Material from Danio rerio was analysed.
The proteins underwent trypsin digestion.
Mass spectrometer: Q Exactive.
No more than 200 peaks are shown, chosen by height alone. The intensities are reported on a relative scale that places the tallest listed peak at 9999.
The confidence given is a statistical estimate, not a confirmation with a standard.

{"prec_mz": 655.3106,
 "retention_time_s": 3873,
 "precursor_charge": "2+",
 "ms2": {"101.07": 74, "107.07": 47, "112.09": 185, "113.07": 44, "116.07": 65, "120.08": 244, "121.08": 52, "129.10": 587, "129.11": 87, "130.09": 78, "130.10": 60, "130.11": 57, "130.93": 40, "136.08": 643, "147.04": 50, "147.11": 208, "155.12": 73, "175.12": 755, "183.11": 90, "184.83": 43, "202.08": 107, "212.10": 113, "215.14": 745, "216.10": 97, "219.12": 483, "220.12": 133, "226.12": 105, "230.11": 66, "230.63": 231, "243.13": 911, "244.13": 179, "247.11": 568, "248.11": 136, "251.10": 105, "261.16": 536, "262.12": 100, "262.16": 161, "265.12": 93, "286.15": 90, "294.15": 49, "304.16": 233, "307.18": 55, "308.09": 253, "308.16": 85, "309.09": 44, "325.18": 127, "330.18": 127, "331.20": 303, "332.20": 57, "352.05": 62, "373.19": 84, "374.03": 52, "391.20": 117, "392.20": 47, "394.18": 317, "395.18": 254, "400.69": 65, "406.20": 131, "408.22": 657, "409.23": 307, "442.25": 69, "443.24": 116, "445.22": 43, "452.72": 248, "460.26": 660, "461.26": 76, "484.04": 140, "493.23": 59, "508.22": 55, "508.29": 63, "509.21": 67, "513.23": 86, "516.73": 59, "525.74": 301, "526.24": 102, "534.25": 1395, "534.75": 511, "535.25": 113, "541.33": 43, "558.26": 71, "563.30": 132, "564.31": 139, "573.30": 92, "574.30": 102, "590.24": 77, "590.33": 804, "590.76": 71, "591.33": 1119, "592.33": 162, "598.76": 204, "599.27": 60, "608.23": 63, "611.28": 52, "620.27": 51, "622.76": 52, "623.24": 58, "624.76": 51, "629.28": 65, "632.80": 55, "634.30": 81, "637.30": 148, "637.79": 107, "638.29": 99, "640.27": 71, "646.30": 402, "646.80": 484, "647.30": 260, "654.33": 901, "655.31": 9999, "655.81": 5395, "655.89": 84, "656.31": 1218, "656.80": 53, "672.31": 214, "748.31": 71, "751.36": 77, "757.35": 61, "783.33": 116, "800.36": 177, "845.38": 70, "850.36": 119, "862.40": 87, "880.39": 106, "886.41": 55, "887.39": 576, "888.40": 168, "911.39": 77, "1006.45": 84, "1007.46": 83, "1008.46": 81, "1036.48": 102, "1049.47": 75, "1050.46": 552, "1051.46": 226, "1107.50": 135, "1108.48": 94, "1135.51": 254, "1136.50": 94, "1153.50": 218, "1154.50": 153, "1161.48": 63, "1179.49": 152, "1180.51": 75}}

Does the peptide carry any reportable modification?
No, there is none to report.

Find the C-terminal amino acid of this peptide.
Arginine, R.

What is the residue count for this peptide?
10 residues.

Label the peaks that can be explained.
175.12: y1 +R
304.16: y2 +E
460.26: y3 +R
452.72: y7²⁺
534.25: y8²⁺ +Y
598.76: y9²⁺ +E
243.13: b2 +LE
406.20: b3 +Y
493.23: b4 +S
850.36: b7 +QND
1006.45: b8 +R
1135.51: b9 +E
286.15: y2-H2O
442.25: y3-H2O
443.24: y3-NH3
558.26: y4-NH3
672.31: y5-NH3
800.36: y6-NH3
400.69: y6-NH3²⁺
886.41: y7-H2O
887.39: y7-NH3
1049.47: y8-H2O
1050.46: y8-NH3
525.74: y8-NH3²⁺
1179.49: y9-NH3
590.24: y9-NH3²⁺
215.14: a2
646.30: precursor-H2O²⁺
646.80: precursor-NH3²⁺
655.31: precursor²⁺
216.10: internal SQ
251.10: internal YS
101.07: imm Q
112.09: imm R-NH3
136.08: imm Y
461.26: y3 M+1
526.24: y8-NH3²⁺ M+1
534.75: y8²⁺ M+1
535.25: y8²⁺ M+2
647.30: precursor-NH3²⁺ M+1
655.81: precursor²⁺ M+1
656.31: precursor²⁺ M+2
888.40: y7-NH3 M+1
1007.46: b8 M+1
1008.46: b8 M+2
1051.46: y8-NH3 M+1
1136.50: b9 M+1

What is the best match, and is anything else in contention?
LEYSQNDRER
Confidence: near certain

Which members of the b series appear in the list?
b2, b3, b4, b7, b8 and b9.

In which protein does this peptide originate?
Nucleolin (ncl, F1R6L6), residues 533 to 542.

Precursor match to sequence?
Calculated m/z 655.3102 implies an error of +0.6 ppm.